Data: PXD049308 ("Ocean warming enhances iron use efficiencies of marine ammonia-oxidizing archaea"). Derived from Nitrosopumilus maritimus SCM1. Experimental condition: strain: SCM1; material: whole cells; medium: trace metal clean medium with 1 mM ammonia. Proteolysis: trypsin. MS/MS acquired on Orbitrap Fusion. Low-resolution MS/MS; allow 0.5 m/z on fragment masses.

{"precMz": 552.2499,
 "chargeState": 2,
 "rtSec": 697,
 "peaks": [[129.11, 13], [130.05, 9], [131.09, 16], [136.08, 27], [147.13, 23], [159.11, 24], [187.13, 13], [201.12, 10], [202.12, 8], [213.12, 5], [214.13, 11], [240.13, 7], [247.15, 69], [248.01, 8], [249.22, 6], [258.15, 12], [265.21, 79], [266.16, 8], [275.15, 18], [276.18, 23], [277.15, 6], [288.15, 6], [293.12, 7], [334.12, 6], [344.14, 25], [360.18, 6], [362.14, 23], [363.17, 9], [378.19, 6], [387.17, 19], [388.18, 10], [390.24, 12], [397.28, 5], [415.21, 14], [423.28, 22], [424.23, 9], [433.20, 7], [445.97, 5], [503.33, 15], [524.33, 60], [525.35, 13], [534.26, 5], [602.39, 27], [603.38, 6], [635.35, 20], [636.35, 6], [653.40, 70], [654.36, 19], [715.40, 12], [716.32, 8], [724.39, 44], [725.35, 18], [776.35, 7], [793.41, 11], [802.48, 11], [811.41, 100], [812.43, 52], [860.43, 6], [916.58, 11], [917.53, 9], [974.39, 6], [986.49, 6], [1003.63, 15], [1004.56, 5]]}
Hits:
#1 EYSAETFEK	0.99
PTMs: none | Theoretical neutral mass: 1102.4819 Da | Bond coverage: 8 of 8 | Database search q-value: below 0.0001 | Observed mass: 1102.485 Da
Fragment ions:
- 129.11: y1-H2O
- 136.08: Imm-Y
- 147.13: y1
- 258.15: y2-H2O
- 265.21: a2
- 275.15: b2-H2O
- 276.18: y2
- 293.12: b2
- 362.14: b3-H2O
- 397.28: y7-H2O^2
- 423.28: y3
- 433.20: b4-H2O
- 524.33: y4
- 525.35: y4 iso1
- 635.35: y5-H2O
- 653.40: y5
- 654.36: y5 iso1
- 724.39: y6
- 725.35: y6 iso1
- 793.41: y7-H2O
- 811.41: y7
- 812.43: y7 iso1
- 974.39: y8